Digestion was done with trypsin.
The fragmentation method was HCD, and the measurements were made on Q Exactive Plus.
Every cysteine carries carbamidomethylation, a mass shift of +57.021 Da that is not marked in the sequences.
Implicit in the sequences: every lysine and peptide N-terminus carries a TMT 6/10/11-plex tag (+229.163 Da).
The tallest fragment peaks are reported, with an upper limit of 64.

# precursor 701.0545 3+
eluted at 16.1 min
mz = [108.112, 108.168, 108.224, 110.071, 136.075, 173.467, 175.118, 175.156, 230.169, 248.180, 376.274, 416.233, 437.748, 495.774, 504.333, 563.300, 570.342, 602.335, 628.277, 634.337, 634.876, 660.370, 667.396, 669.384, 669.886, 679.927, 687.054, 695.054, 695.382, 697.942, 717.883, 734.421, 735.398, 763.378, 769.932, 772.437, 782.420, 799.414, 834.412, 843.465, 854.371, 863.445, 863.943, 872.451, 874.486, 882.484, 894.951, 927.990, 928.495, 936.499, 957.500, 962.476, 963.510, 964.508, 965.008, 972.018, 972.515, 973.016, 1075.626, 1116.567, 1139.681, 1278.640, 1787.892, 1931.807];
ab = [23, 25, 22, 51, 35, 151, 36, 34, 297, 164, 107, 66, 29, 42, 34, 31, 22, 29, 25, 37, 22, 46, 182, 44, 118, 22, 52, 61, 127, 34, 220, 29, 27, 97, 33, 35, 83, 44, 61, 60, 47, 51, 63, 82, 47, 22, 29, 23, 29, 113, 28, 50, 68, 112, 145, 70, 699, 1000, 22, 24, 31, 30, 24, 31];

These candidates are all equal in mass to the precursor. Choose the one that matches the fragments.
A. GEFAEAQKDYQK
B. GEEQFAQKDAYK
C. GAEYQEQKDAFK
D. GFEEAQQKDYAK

A, peptide GEFAEAQKDYQK. In terms of matched b and y ions, the counts are 19 for A, 4 for B, 2 for C and 6 for D.

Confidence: confident
What each peak is: 376.274 = y1 +K, 504.333 = y2 +Q, 667.396 = y3 +Y, 782.420 = y4 +D, 1139.681 = y5 +K, 570.342 = y5^2, 669.886 = y7^2 +AQ, 769.932 = y9^2 +AE, 843.465 = y10^2 +F, 416.233 = b2 +GE, 563.300 = b3 +F, 634.337 = b4 +A, 763.378 = b5 +E, 834.412 = b6 +A, 962.476 = b7 +Q, 660.370 = b8^2 +K, 717.883 = b9^2 +D, 799.414 = b10^2 +Y, 863.445 = b11^2 +Q, 695.054 = prec-18^3, 695.382 = prec-17^3, 136.075 = imm(Y), 230.169 = whole tag, 863.943 = b11^2 isotope